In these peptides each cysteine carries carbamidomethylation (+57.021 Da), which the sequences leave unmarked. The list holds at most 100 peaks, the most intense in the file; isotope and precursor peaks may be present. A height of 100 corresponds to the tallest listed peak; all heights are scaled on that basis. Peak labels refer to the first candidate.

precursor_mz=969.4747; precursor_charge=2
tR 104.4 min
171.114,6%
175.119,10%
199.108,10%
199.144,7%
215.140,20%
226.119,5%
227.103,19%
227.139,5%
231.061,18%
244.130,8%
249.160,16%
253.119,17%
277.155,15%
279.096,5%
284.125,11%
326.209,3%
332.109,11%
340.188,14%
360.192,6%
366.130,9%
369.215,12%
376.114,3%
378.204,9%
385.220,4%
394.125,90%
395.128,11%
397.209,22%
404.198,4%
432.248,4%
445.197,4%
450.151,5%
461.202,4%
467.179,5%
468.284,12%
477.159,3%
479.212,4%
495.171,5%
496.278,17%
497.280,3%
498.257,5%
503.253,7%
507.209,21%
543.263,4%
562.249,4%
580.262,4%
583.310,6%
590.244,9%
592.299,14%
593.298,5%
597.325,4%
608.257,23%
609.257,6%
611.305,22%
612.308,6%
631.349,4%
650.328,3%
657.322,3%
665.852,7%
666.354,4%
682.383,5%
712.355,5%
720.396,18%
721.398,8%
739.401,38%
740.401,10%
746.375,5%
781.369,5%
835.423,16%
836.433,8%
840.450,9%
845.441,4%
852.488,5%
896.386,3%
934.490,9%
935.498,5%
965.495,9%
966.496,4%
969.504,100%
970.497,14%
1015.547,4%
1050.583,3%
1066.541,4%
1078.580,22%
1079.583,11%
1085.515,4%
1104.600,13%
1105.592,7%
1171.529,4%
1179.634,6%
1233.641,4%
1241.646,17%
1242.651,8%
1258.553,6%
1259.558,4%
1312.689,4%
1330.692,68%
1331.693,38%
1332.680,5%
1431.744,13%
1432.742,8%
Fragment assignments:
y2 253.12
y5 592.30
y6 720.40
y7 835.42
y8 934.49
y10 1104.60
y11 1233.64
y12 1330.69
y12 2+ 665.85
y13 1431.74
b2 231.06
b3 394.13
b4 507.21
b5 608.26
y12-H2O 1312.69
y15-H2O 2+ 845.44
b3-H2O 376.11
b5-H2O 590.24
b10-H2O 1085.52
a3 366.13
a4 479.21
a5 580.26
int. GL 171.11
int. TP 199.11
int. LT 215.14
int. PE 227.10
int. DK 244.13
int. YL-CO 249.16
int. YL 277.16
int. PEG 284.13
int. PEL 340.19
int. YLT-H2O 360.19
int. YLT 378.20
int. PEGL 397.21
int. KPEL 468.28
int. PEGLV 496.28
int. PELY 503.25
int. PEGLVD 611.31
b3 isotope 395.13
int. PEGLV isotope 497.28
y5 isotope 593.30
b5 isotope 609.26
int. PEGLVD isotope 612.31
y12 2+ isotope 666.35
y6 isotope 721.40
y7 isotope 836.43
y8 isotope 935.50
y12 isotope 1331.69
y13 isotope 1432.74
Suggested sequence: DDYLTPEGLVDKPELYA
ID confidence: confident, 99%
Mods: none; Molecular formula: C88H132N18O31; Monoisotopic mass: 1936.9306 Da; Error: +2.2 ppm; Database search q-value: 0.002; Neutral mass: 1936.935 Da; Peptide ends: one end was not made by the enzyme

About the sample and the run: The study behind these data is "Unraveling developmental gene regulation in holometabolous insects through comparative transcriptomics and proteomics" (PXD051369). The sample comes from Bombyx mori. Experimental condition: material: whole animal; time: egg, freshly laid (white); stage: egg. Proteins were subjected to digestion with trypsin. Instrument = Orbitrap Exploris 480; fragmentation = HCD.